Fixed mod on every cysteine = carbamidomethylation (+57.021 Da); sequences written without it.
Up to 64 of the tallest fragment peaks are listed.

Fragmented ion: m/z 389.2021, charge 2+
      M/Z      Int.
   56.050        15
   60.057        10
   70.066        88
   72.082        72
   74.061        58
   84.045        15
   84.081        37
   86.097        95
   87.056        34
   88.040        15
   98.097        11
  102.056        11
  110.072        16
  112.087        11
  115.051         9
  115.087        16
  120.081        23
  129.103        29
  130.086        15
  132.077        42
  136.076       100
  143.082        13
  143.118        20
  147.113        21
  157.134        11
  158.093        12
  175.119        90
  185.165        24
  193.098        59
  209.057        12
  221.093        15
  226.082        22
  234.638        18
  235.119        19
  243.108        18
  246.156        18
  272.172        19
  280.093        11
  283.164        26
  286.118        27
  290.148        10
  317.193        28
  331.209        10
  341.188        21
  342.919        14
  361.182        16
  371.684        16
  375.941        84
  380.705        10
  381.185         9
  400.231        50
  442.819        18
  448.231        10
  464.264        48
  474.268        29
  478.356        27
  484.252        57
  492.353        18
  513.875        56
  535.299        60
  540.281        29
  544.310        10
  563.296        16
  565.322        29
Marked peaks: imm(Q-NH3) at 84.05 | a1 at 87.06 | imm(R-NH3) at 112.09 | imm(F) at 120.08 | y1-NH3 at 158.09 | y1 at 175.12 | b2-NH3 at 226.08 | b2 at 243.11 | y2 at 246.16 | y3 at 317.19 | y4 at 464.26 | y5 at 535.30
Candidate sequences:
1. NQAFAAR (99%)
Elemental formula: C33H52N12O10
Monoisotopic mass: 776.3929 Da
Cleavages seen: 5 of 6
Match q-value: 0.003
Neutral mass: 776.390 Da

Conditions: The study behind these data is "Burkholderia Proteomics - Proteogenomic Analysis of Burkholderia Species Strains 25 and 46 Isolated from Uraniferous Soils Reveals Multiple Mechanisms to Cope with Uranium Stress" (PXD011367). The biological source of the sample is Burkholderia sp. H5.7(2011). Sample details: strain: SRS-46; genome: SAMN08567954; material: cells; treatment: untreated (no uranium); dose: 0 µM uranium; time: 1 day; medium: 4 M medium with 0.04% yeast extract. The peptides result from digestion with trypsin. MS instrument: Q Exactive.